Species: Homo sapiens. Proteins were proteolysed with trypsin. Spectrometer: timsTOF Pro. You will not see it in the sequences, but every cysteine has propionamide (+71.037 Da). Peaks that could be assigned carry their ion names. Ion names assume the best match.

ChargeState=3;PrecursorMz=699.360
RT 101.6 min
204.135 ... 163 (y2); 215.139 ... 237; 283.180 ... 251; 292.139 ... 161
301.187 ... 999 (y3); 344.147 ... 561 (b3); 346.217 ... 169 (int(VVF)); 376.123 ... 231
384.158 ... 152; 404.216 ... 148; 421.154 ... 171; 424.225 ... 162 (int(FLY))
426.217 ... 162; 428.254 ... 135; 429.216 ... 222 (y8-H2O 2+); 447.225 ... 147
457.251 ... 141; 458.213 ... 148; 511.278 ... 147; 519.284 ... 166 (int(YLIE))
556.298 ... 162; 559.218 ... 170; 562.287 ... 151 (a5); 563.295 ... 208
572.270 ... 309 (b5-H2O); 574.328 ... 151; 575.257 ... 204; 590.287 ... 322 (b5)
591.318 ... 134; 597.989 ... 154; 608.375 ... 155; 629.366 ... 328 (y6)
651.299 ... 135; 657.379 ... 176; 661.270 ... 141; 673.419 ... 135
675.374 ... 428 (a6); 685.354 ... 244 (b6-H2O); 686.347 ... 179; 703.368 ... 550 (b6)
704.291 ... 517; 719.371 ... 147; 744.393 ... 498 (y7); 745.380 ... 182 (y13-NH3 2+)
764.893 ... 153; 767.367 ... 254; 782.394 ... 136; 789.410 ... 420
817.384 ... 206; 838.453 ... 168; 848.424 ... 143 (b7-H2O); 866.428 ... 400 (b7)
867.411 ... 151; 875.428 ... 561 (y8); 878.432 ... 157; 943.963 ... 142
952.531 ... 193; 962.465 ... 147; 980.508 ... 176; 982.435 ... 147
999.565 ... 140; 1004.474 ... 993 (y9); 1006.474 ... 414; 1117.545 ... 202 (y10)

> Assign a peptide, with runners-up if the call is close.
EDVVFLYLIEMDSQLPGK (99%)

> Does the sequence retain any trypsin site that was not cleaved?
Zero missed sites.

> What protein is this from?
Rabankyrin-5 (ANKFY1, Q9P2R3), residues 231 to 248.